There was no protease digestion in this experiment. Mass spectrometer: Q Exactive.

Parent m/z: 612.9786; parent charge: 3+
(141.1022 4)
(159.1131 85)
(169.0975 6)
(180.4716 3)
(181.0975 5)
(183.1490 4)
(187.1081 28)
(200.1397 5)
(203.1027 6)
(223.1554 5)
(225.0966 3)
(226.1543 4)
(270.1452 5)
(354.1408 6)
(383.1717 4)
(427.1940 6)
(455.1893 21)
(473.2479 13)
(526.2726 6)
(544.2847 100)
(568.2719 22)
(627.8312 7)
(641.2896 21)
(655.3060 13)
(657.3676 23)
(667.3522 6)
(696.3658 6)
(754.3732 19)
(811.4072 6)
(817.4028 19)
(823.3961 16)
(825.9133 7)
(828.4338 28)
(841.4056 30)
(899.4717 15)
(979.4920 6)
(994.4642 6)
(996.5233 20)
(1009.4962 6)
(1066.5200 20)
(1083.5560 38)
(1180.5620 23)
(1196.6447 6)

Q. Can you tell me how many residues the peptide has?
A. It has 18 residues.

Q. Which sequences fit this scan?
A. SVTTDHISPAGNIARNSP
Match probability: 0.99

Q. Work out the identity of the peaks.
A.
y2 +SP: 203.10
y4 +RN: 473.25
y5 +A: 544.28
y6 +I: 657.37
y8 +GN: 828.43
y9 +A: 899.47
y10 +P: 996.52
y11 +S: 1083.56
y12 +I: 1196.64
y13++ +H: 667.35
y16++ +TTD: 825.91
b2 +SV: 187.11
b6: 641.29
b7 +I: 754.37
b8 +S: 841.41
b10 +PA: 1009.50
b11 +G: 1066.52
b12 +N: 1180.56
y5-H2O: 526.27
y8-NH3: 811.41
y10-NH3: 979.49
y16-NH3++: 817.40
b2-H2O: 169.10
b3-H2O: 270.15
b8-H2O: 823.40
a2: 159.11
int(TDH): 354.14
int(TTDH): 455.19

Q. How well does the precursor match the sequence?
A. Against the calculated m/z of 612.9781, the error is +0.8 ppm.

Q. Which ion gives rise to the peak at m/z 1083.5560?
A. The peak at m/z 1083.5560 is the ion y11, which here means the last 11 residues (SPAGNIARNSP), charge 1+.

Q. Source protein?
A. Cytoplasmic aconitate hydratase (Aco1, P28271, Mus musculus), residues 674 to 691.